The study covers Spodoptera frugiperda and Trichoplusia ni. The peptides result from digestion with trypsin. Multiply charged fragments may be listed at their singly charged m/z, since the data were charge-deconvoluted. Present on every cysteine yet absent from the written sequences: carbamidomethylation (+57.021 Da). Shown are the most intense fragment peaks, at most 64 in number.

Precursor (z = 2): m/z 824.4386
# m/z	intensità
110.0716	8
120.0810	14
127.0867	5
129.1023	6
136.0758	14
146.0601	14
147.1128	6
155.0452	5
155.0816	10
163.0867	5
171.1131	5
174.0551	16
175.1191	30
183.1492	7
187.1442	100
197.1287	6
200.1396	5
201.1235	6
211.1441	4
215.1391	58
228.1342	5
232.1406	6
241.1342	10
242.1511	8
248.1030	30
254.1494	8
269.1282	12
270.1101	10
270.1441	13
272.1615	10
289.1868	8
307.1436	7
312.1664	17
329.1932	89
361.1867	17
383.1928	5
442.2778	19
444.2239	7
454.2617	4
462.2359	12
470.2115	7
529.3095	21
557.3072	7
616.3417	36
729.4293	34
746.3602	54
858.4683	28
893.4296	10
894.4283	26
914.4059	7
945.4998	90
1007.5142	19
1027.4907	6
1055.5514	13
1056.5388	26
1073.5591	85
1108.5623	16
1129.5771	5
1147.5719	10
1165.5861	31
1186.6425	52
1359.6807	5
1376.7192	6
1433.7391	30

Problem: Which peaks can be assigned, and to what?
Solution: 175.1191: y1 +R; 232.1406: y2 +G; 329.1932: y3 +P; 442.2778: y4 +L; 529.3095: y5 +S; 616.3417: y6 +S; 729.4293: y7 +L; 858.4683: y8 +E; 945.4998: y9 +S; 1073.5591: y10 +Q; 1186.6425: y11 +L; 1376.7192: y12 +W(+3.99); 1433.7391: y13 +G; 215.1391: b2 +TL; 272.1615: b3 +G; 462.2359: b4 +W(+3.99); 312.1664: y3-NH3; 1055.5514: y10-H2O; 1056.5388: y10-NH3; 1359.6807: y12-NH3; 197.1287: b2-H2O; 254.1494: b3-H2O; 444.2239: b4-H2O; 557.3072: b5-H2O; 187.1442: a2; 127.0867: internal PG-CO; 155.0816: internal PG; 171.1131: internal LG; 183.1492: internal LP-CO; 201.1235: internal LS; 211.1441: internal LP; 242.1511: internal LQ; 248.1030: internal GW(+3.99); 361.1867: internal LGW(+3.99)

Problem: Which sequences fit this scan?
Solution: TLGW(+3.99)LQSELSSLPGR (prob. 0.90)

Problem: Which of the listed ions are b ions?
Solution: b2, b3 and b4.